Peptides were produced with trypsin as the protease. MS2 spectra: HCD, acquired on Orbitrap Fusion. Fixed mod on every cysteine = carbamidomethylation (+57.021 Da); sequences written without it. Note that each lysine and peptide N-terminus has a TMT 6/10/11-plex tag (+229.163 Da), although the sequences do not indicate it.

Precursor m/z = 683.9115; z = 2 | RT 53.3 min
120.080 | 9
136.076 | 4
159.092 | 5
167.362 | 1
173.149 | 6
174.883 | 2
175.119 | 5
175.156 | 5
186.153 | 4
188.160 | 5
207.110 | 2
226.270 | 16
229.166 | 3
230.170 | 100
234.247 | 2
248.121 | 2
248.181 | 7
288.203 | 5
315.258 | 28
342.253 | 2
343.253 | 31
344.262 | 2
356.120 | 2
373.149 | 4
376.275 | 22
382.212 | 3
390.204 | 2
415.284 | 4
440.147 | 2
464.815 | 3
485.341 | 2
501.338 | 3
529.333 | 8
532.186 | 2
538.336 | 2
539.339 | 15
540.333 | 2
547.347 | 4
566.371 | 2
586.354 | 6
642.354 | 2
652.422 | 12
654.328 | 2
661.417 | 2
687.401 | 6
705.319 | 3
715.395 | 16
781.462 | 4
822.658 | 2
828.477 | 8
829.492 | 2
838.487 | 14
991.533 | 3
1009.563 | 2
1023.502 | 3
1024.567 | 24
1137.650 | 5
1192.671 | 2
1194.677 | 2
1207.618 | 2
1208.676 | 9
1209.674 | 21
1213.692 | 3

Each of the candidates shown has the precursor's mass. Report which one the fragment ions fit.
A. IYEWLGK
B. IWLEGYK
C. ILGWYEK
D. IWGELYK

D: IWGELYK.

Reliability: confident, 99%
Peak annotations: 376.275 [y1], 539.339 [y2], 652.422 [y3], 781.462 [y4], 838.487 [y5], 1024.567 [y6], 343.253 [b1], 529.333 [b2], 586.354 [b3], 715.395 [b4], 828.477 [b5], 991.533 [b6], 315.258 [a1], 501.338 [a2], 687.401 [a4], 373.149 [int WGE], 136.076 [imm(Y)], 159.092 [imm(W)], 230.170 [intact tag]